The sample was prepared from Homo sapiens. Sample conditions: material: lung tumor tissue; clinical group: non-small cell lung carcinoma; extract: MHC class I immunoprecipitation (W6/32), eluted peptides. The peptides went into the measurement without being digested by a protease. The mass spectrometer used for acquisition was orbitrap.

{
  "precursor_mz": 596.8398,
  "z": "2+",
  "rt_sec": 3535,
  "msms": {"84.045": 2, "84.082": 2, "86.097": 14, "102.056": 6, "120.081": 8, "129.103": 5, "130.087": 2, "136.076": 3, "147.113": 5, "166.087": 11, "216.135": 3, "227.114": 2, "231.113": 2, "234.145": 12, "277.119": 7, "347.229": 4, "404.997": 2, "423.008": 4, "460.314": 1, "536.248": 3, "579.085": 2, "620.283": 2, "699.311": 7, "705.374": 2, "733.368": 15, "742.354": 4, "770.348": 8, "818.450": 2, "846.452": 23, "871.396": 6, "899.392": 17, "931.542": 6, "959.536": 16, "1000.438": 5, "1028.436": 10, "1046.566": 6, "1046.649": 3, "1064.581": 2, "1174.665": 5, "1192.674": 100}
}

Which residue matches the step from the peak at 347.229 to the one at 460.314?
The difference is 113.085, which corresponds to leucine or isoleucine (L/I), residue mass 113.084.

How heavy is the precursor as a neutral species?
A neutral mass of 1191.665 Da follows from (m/z − 1.00728) × 2.

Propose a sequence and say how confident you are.
SRMSASILLSK [almost certain, 99%]

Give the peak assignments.
147.113 = y1 | 234.145 = y2 | 347.229 = y3 | 460.314 = y4 | 620.283 = b6 | 733.368 = b7 | 846.452 = b8 | 959.536 = b9 | 1046.566 = b10 | 129.103 = y1-18 | 130.087 = y1-17 | 216.135 = y2-18 | 227.114 = b2-17 | 705.374 = a7 | 931.542 = a9 | 1192.674 = prec | 84.082 = imm(K-17) | 86.097 = imm(L/I)
Another precursor seems to contribute: RYSEYAEEF [z=2] - 166.087 = y1 | 536.248 = b4 | 699.311 = b5 | 770.348 = b6 | 899.392 = b7 | 1028.436 = b8